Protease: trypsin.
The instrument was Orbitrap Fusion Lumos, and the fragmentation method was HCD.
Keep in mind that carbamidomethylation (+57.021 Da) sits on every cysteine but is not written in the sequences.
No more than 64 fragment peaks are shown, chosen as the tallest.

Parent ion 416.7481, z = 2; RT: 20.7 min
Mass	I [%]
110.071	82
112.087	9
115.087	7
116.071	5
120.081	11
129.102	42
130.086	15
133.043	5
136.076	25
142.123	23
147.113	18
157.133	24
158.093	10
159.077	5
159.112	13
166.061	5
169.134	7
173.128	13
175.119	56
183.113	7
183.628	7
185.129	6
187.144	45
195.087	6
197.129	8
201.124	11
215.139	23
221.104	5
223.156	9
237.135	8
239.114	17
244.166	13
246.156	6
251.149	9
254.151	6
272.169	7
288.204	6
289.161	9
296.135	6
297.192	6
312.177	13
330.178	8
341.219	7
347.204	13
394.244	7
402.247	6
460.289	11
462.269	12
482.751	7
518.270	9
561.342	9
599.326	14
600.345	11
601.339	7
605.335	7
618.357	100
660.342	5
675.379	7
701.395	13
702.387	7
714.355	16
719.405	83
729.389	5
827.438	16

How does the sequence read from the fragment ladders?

For the precursor at m/z 416.7481 in charge state 2+, the neutral mass is 831.482 Da.

y series read C-terminus first; origin at water plus a proton (19.018):
y1 175.119: +156.101 = R
y2 246.156: +71.037 = A
y3 347.204: +101.048 = T
y4 460.289: +113.085 = L/I
y5 561.342: +101.053 = T
y6 618.357: +57.015 = G
y7 719.405: +101.048 = T
What remains between the final y ion and the whole peptide (MH+)? 113.08 = L/I

So the match is ITGTITAR, and its mass works out to 831.481 Da. The steps do not tell L from I, so the letters chosen there are not shown by the ladders.

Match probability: 99%
Assigned peaks:
175.12: y1
246.16: y2
347.20: y3
460.29: y4
561.34: y5
618.36: y6
719.41: y7
215.14: b2
158.09: y1-NH3
330.18: y3-NH3
272.17: y5-H2O^2
600.35: y6-H2O
701.40: y7-H2O
197.13: b2-H2O
254.15: b3-H2O
187.14: a2
244.17: a3
159.08: TG internal
112.09: immonium R-NH3
Probably mixed in: ALTHIDHSLSR, charge 3, m/z 417.23; its peaks: b2 185.13, y4 462.27, y5 599.33, y6 714.36, y7 827.44